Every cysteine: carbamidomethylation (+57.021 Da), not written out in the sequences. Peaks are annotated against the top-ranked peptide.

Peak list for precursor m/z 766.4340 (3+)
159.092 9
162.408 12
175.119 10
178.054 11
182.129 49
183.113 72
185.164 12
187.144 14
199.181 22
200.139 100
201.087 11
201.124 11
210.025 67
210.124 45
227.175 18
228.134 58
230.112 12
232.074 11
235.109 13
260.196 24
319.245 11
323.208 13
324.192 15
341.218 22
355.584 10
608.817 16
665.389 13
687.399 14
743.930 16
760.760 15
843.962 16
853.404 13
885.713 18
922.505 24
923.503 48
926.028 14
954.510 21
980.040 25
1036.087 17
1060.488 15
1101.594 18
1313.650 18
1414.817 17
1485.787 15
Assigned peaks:
187.144  y3^2+
200.139  a2
210.124  b2-H2O
228.134  b2
230.112  internal SAA
260.196  y2
323.208  b3-H2O
324.192  b3-NH3
341.218  b3
665.389  b7-H2O
760.760  prec-NH3^3+
922.505  y17^2+
954.510  b10
1414.817  y12
Rank 1: QVLLSAAEAAEMILRVDNIIK
Confidence in the match: 90%
Modified residues: none; Precursor mass error: -1.0 ppm; Explained intensity: 39%; Backbone bonds with an ion: 7 of 20; Neutral mass: 2296.280 Da; Residues whose order the peaks leave open: Q1-V2, S5-A9, E11-N18, I20-K21

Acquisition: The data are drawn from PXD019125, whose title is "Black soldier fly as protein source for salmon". The material is from Salmo salar. The sample: material: skin mucus; time: 7 weeks of feeding. Cleavage enzyme: trypsin. Instrument and fragmentation method: Q Exactive, HCD.